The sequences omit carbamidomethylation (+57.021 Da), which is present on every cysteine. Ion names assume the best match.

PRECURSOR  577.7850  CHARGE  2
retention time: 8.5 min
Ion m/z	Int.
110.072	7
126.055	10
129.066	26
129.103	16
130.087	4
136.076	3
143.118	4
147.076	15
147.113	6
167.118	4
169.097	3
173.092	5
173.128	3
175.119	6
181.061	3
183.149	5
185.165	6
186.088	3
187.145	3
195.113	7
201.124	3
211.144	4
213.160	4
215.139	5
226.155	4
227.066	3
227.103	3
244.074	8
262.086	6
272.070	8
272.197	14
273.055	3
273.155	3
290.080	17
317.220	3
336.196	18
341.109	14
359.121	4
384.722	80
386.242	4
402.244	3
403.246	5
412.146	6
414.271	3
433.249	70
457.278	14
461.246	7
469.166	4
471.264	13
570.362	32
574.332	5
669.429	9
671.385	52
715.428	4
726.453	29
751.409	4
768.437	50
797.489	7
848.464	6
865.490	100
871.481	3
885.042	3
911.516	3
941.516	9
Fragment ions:
  175.119 y1 +R
  461.246 y4 +TNA
  574.332 y5 +L
  671.385 y6 +P
  336.196 y6(2+)
  768.437 y7 +P
  384.722 y7(2+)
  865.490 y8 +P
  433.249 y8(2+)
  290.080 b2 +EC
  751.409 y7-17
  848.464 y8-17
  272.070 b2-18
  262.086 a2
  167.118 internal-PP-28
  183.149 internal-PL-28
  186.088 internal-NA
  187.145 internal-LT-28
  195.113 internal-PP
  211.144 internal-PL
  215.139 internal-LT
Ranking:
* ECPPPLTNAR (prob. 0.99)
Modified residues: only the fixed ones | Chemical formula: C48H79N15O16S | Precursor mass error: +0.4 ppm | Explained intensity: 58% | Bonds covered: 6 of 9 | From protein: Lysine--tRNA ligase, cytoplasmic (KRS1, P15180) | Location: 437-446 | Species: Saccharomyces cerevisiae | Peptide ends: one end was not made by the enzyme | Residues whose order the peaks leave open: E1-C2, T7-A9

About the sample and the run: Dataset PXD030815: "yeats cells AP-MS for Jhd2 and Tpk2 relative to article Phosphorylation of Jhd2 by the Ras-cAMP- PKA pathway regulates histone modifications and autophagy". Sample from Saccharomyces cerevisiae. Sample conditions: material: affinity-purified protein complexes from cell lysate; medium: YPD rich medium; time: grown to OD600 1.0; extract: anti-FLAG or IgG bead affinity purification, on-bead trypsin digest. Proteolytic enzyme: trypsin. Spectra from Q Exactive HF, fragmentation method HCD.